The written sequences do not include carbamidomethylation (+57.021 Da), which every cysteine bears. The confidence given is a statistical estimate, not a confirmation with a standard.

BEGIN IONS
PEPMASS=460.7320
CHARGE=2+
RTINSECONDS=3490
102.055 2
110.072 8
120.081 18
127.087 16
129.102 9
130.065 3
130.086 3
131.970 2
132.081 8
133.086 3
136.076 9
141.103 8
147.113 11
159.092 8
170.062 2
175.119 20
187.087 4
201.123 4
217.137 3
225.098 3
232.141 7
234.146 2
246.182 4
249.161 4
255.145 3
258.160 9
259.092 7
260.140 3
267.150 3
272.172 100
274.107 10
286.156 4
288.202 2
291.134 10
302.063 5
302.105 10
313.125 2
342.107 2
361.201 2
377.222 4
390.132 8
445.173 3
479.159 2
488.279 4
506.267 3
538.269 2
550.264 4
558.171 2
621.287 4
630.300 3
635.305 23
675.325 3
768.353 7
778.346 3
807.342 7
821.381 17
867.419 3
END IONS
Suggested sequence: VWEEMVK (confidence 99%)
Modifications: none
Theoretical neutral mass: 919.4473 Da
Mass error: +2.3 ppm
Backbone bonds with an ion: 6 of 6
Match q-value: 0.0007
Stretches of unproven order: none
Matched peaks:
imm E 102.06
y1-H2O 129.10
y1-NH3 130.09
y1 147.11
imm W 159.09
y2 246.18
a2 258.16
b2 286.16
y3 377.22
y4 506.27
y5 635.31
y6 821.38

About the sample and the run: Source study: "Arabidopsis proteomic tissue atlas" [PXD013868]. Taxonomy: Arabidopsis thaliana. Conditions of this sample: strain: Columbia-0; genotype: wild type. Proteolytic enzyme: trypsin. Run on Q Exactive HF, fragmented with HCD.